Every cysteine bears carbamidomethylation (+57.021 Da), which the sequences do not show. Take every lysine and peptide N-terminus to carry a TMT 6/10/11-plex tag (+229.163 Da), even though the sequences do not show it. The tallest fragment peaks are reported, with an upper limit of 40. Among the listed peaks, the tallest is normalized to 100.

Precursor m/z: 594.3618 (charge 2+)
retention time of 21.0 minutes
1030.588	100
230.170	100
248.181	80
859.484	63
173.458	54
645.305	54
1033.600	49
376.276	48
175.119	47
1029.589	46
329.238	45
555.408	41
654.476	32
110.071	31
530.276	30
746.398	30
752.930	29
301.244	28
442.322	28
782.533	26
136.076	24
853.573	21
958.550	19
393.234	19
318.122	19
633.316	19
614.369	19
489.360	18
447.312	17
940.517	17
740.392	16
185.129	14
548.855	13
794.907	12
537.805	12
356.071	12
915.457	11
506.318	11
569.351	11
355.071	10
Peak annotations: y1 (175.119); y5 (633.316); y6 (746.398); y7 (859.484); b1 (329.238); b2 (442.322); b3 (555.408); b4 (654.476); b5 (782.533); b6 (853.573); y2-NH3 (318.122); a1 (301.244); intact tag (230.170)
ID: VIIVQACR
Certainty: 99%
Competing matches: none close
Chemical formula: C49[13C]4H95N14[15N]O13S | Theoretical neutral mass: 1186.7059 Da | Mass error: +2.6 ppm | Explained intensity: 39% | Bonds covered: 7 of 7 | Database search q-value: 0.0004 | Precursor neutral mass: 1186.709 Da

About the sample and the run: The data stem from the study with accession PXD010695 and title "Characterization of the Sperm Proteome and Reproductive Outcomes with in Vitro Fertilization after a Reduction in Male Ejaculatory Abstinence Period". The material is from Homo sapiens. Experimental condition: material: sperm from semen; clinical group: normal. Cleavage enzyme: trypsin. Data were collected with HCD fragmentation on Orbitrap Fusion.